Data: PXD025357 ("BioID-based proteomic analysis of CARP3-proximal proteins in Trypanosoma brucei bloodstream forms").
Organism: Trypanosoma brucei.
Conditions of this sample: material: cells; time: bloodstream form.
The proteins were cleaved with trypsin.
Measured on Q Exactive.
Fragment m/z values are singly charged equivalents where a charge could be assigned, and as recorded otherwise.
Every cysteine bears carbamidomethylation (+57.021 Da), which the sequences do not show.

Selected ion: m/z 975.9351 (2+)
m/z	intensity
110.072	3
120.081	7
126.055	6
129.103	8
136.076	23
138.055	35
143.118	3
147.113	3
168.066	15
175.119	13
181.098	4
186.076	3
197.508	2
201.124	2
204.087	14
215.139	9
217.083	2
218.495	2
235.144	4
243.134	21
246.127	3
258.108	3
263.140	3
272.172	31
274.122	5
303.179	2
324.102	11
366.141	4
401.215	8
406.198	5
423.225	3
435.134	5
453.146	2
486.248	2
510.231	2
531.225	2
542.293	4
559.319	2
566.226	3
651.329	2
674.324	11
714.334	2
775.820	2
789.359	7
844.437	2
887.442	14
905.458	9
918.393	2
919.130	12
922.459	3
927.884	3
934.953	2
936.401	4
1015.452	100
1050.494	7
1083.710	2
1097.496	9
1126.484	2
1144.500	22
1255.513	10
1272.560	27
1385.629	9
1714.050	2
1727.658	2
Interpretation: LEYCLQEPEDCIEPR (very high)
Mods: only the fixed ones
Chemical formula: C82H127N21O30S2
Intensity explained: 62%
Bond coverage: 12 of 14
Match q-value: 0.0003
Protein's organism: Trypanosoma brucei
Stretches of unproven order: L1-E2, C11-I12
Peaks accounted for: 136.076 -> imm(Y), 175.119 -> y1, 215.139 -> a2, 243.134 -> b2, 246.127 -> int(CL-CO), 258.108 -> int(QE), 272.172 -> y2, 274.122 -> int(CL), 324.102 -> int(YC), 401.215 -> y3, 406.198 -> b3, 435.134 -> int(EYC-H2O), 453.146 -> int(EYC), 531.225 -> int(CLQE), 566.226 -> b4, 674.324 -> y5, 789.359 -> y6, 918.393 -> y7, 936.401 -> b7, 1015.452 -> y8, 1126.484 -> y9-H2O, 1144.500 -> y9, 1255.513 -> y10-NH3, 1272.560 -> y10, 1385.629 -> y11